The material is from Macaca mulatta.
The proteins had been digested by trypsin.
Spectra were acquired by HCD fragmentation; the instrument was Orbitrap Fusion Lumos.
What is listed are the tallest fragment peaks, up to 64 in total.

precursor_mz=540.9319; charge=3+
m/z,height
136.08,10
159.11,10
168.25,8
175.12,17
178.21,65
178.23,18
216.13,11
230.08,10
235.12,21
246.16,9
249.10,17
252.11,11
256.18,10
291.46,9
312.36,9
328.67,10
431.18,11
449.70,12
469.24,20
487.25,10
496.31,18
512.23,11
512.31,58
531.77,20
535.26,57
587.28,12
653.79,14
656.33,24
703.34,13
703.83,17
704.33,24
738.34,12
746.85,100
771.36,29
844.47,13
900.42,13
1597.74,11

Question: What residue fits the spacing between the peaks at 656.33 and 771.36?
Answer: With a residue mass of 115.03, aspartate (D) matches the gap of 115.03.

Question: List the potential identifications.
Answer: KSVDEYKDC(+57.02)HLAR
Estimated confidence: 99%
Not ruled out: none in contention

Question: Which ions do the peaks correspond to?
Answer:
ion	m/z
y1	175.12
y2	246.16
y4	496.31
y5	656.33
y5(2+)	328.67
y6	771.36
y8(2+)	531.77
y10(2+)	653.79
y11(2+)	703.34
y12(2+)	746.85
b2	216.13
y9-H2O(2+)	587.28
y12-NH3(2+)	738.34
b6-H2O	704.33
parent-NH3(3+)	535.26
SVDE internal	431.18
immonium Y	136.08

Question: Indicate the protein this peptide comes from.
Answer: Serotransferrin (TF, F7DHR8), residues 252 to 264; the same sequence is also encoded elsewhere (other genes: 1).